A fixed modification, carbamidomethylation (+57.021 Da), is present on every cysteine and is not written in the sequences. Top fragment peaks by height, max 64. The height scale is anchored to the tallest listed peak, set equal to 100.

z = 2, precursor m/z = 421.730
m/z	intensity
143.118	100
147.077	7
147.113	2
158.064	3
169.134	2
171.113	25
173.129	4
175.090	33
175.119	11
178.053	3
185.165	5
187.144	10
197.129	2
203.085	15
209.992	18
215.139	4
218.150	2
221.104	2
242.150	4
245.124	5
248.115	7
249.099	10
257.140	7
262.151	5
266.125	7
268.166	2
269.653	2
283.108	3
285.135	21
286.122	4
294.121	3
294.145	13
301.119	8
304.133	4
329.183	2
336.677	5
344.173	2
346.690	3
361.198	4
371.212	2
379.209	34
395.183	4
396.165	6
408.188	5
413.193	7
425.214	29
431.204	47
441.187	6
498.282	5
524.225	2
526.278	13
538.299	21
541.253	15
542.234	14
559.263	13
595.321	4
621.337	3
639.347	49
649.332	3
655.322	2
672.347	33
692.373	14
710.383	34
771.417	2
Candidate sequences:
* AVIQHFQ [0.99]
Modifications: none | Chemical formula: C39H59N11O10 | Share of listed intensity explained: 45% | Bond coverage: 6 of 6
Peak identities:
- a2, 143.118
- y3, 431.204
- internal-IQH, 379.209
- y5, 672.347
- b2, 171.113
- y4-18, 541.253
- y4-17, 542.234
- y4, 559.263
- y2, 294.145
- internal-IQHF, 526.278
- y3-18, 413.193
- y1, 147.077
- y5^2+, 336.677
- y5-17, 655.322
- y6, 771.417

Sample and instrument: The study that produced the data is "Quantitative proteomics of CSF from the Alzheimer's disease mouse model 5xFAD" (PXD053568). Sampled organism(s): Mus musculus. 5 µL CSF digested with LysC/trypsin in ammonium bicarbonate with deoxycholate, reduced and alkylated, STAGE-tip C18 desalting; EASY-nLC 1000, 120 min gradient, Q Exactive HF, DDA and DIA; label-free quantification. Cleaved with trypsin. Data were collected with HCD fragmentation on Q Exactive HF.